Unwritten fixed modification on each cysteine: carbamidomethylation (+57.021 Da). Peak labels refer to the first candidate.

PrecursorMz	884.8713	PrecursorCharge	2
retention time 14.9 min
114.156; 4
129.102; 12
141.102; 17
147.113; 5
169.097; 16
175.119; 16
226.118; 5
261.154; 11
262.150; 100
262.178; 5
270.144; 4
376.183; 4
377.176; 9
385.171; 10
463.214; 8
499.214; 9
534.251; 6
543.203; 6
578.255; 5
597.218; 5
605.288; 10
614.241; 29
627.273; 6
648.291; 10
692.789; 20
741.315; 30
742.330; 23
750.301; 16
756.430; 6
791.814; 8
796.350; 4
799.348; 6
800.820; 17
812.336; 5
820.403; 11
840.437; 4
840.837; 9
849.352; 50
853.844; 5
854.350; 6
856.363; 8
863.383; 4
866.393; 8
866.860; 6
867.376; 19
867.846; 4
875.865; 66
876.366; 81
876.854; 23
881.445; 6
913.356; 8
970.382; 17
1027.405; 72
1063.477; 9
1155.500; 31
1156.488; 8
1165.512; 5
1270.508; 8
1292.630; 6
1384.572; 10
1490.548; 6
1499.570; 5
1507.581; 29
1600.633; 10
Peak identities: y1 +R (175.12), y2 +S (262.15), y3 +D (377.18), y5 +SY (627.27), y6 +N (741.32), y8 +GD (913.36), y9 +G (970.38), y10 +G (1027.41), y11 +K (1155.50), y11++ (578.26), y13 +ND (1384.57), y13++ (692.79), y14++ +D (750.30), y15 +T (1600.63), y15++ (800.82), y16++ +P (849.35), b2 +AP (169.10), b3 +T (270.14), b4 +D (385.17), b5 +N (499.21), b6 +D (614.24), b7 +K (742.33), b8 +G (799.35), b15 (1507.58), y15-H2O++ (791.81), y16-NH3++ (840.84), b6-NH3 (597.22), b15-NH3 (1490.55), a2 (141.10), precursor-H2O++ (875.87), precursor-NH3++ (876.37), internal PTDND (543.20)
Possible peptides:
  APTDNDKGGGDNSYDSR, 99%
Modified residues: none
Calculated mass: 1767.7296 Da
Precursor error: -0.9 ppm
Cleavages seen: 14 of 16
Measured neutral mass: 1767.728 Da
Residues whose order the peaks leave open: G10-D11, S13-Y14
Probably mixed in: SSSSETKEETVAASDNK (2+, m/z 885.41): y1 (147.11), y2 (261.15), y3 (376.18), y4 (463.21), y5 (534.25), y6 (605.29), b11 (1165.51), y12 (1292.63)

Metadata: The biological material was derived from Marchantia polymorpha. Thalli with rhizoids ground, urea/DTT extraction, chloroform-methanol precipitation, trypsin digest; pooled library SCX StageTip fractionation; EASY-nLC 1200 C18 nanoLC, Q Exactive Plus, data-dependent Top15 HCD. Sample conditions: run type: fraction series; material: thallus with rhizoids; pooled conditions: Tak-1, Tak-2, Mpfer-1, Mpmri-1; extract: strong cation exchange fractionation; fraction: SCX fraction 5. The enzyme used for digestion was trypsin. How were the spectra acquired? On Q Exactive Plus, using HCD.